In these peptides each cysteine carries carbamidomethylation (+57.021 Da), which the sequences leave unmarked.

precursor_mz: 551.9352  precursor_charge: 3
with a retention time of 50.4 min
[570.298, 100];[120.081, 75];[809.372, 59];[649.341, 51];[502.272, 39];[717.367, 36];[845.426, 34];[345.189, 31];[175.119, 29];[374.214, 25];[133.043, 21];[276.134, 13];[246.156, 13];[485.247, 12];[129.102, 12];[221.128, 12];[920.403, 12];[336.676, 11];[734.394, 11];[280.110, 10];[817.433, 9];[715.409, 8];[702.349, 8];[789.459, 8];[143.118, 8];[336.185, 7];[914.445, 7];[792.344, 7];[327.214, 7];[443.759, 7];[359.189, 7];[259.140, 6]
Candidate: GIRGADFQCFQQAR (99%)
PTMs: only the fixed ones; Matched intensity: 80%; Bond coverage: 9 of 13; Taxon: Homo sapiens; Order taken from the database: G1-R3, G4-D6
Peak annotations: 120.08 -> Imm-F; 133.04 -> Imm-C(cam); 143.12 -> a2; 175.12 -> y1; 246.16 -> y2; 276.13 -> internal FQ; 327.21 -> b3; 359.19 -> b7++; 374.21 -> y3; 485.25 -> y4-NH3; 502.27 -> y4; 570.30 -> b6; 649.34 -> y5; 717.37 -> b7; 792.34 -> y6-NH3; 809.37 -> y6; 817.43 -> a8; 845.43 -> b8; 920.40 -> y7-NH3

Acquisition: Sample source (organism): Homo sapiens. Sample details: clinical group: histologically normal; time: adult; material: gallbladder; extract: basic reversed-phase peptide fractionation; method: basic reversed-phase fractionation, LTQ Orbitrap Elite; fraction: 09. Proteolytic enzyme: trypsin. Fragmentation type: HCD.